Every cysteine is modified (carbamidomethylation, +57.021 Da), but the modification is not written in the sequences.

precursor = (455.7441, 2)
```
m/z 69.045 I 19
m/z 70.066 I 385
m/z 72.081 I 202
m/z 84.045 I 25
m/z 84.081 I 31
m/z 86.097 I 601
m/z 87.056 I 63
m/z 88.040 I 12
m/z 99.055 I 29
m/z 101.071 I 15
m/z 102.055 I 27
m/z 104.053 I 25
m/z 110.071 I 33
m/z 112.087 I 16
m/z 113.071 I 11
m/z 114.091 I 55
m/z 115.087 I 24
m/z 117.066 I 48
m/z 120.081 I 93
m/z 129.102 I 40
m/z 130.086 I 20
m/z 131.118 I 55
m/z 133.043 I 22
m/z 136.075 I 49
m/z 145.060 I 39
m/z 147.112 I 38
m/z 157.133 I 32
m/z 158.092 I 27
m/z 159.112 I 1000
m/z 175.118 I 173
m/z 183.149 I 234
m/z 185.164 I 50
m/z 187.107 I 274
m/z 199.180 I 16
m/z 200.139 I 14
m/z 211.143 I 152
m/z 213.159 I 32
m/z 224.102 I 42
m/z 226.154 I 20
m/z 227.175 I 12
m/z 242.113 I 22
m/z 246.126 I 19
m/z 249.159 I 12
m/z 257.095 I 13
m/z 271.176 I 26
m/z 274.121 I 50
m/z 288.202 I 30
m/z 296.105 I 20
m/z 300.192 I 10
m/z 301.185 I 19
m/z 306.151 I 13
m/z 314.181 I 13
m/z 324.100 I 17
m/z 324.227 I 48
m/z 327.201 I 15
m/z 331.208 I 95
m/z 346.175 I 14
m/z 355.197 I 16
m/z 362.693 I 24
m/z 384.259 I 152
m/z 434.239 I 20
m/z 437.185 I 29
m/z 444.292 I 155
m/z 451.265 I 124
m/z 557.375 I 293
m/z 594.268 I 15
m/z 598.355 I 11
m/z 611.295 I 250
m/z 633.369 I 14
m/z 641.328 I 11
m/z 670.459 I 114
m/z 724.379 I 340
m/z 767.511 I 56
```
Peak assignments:
| m/z | ion |
|---|---|
| 72.081 | Imm-V |
| 86.097 | Imm-L/I |
| 112.087 | Imm-R-NH3 |
| 133.043 | Imm-C(cam) |
| 136.075 | Imm-Y |
| 158.092 | y1-NH3+ |
| 159.112 | a2+ |
| 175.118 | y1+ |
| 185.164 | internal VL-CO |
| 187.107 | b2+ |
| 213.159 | internal VL |
| 246.126 | internal LC-CO |
| 271.176 | y2-NH3+ |
| 274.121 | internal LC |
| 288.202 | y2+ |
| 296.105 | internal CY-CO |
| 300.192 | b3+ |
| 306.151 | y4++ |
| 324.100 | internal CY |
| 362.693 | y5++ |
| 434.239 | y3-NH3+ |
| 437.185 | internal LCY |
| 451.265 | y3+ |
| 594.268 | y4-NH3+ |
| 611.295 | y4+ |
| 724.379 | y5+ |
Proposed peptide: SVLCYLR
Est. probability: 0.99
Mods: only the fixed ones
Monoisotopic mass: 909.4742 Da
Precursor error: -0.6 ppm
Cleavages seen: 5 of 6
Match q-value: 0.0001
From protein: Prostaglandin E synthase 3 (ptges3b, A0A671VPR1)
Taxon: Sparus aurata
Neutral mass: 909.474 Da
Residues the ladder does not order: S1-V2

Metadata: Species sampled: Sparus aurata. Recorded for this sample: material: skin mucus; treatment: hypoxia. Enzyme used for proteolysis: trypsin. Tandem mass spectra were obtained on Q Exactive.